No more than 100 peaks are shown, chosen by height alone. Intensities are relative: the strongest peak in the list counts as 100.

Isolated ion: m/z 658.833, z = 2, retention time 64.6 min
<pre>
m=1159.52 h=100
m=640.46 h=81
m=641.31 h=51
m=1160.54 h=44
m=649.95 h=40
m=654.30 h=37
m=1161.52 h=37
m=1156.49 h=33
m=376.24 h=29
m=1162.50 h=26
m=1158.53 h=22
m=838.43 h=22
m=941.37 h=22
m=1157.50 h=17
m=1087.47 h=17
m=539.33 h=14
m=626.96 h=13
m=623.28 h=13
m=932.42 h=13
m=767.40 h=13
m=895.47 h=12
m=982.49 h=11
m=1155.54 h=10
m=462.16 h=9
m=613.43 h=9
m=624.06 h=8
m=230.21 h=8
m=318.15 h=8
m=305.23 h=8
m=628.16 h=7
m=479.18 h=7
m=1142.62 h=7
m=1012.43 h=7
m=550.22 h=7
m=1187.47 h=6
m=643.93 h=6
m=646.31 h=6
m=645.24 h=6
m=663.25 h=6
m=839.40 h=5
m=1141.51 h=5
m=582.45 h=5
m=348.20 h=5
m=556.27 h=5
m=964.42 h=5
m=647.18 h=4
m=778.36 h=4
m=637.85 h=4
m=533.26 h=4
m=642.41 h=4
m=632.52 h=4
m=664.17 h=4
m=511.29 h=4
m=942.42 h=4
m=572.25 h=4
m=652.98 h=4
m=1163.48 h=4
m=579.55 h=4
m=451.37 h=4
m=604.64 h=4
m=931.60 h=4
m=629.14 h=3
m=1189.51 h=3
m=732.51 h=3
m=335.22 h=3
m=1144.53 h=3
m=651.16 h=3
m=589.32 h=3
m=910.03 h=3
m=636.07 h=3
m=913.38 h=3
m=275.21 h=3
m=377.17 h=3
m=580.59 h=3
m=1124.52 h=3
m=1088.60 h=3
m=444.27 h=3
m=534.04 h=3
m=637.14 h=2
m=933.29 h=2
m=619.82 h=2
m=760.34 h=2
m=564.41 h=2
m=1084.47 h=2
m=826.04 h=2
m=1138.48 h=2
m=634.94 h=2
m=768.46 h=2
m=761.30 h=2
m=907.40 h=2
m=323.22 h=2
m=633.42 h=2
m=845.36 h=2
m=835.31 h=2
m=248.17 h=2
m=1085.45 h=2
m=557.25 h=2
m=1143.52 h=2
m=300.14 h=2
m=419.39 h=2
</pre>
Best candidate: (+304.21)-AYDLAGSC(+57.02)R - 0.99
Calculated mass: 1315.6515 Da
Backbone bonds with an ion: 8 of 8
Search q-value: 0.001
From protein: DNA topoisomerase 2-beta (TOP2B, Q02880)
Residues: 264-272
Observed mass: 1315.651 Da
Order not fixed by the main ion series: none
Ions assigned: 335.22 y2, 348.20 a1, 376.24 b1, 377.17 b1 isotope, 462.16 y4-NH3 or y8-H2O 2+, 479.18 y4, 511.29 a2, 539.33 b2, 550.22 y5, 646.31 y6-NH3, 649.95 precursor-H2O 2+, 654.30 b3, 663.25 y6, 760.34 y7-H2O, 767.40 b4, 768.46 b4 isotope, 778.36 y7, 838.43 b5, 839.40 b5 isotope, 895.47 b6, 941.37 y8, 942.42 y8 isotope, 964.42 b7-H2O, 982.49 b7, 1124.52 b8-H2O, 1142.62 b8, 1143.52 b8 isotope

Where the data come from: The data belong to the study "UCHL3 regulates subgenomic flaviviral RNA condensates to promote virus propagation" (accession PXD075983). Derived from Homo sapiens. Sample conditions: strain: HEK293; material: streptavidin pulldown of cell lysate; extract: biotinylated proteins (BASU proximity labelling, streptavidin enrichment); mixed conditions: ZIKV sfRNA-BoxB or control RNA motif, Zika virus or mock infection. Protease: trypsin. The measurements used Q Exactive HF as the mass spectrometer and CID for fragmentation. MS2 resolution: low (0.5 m/z tolerance).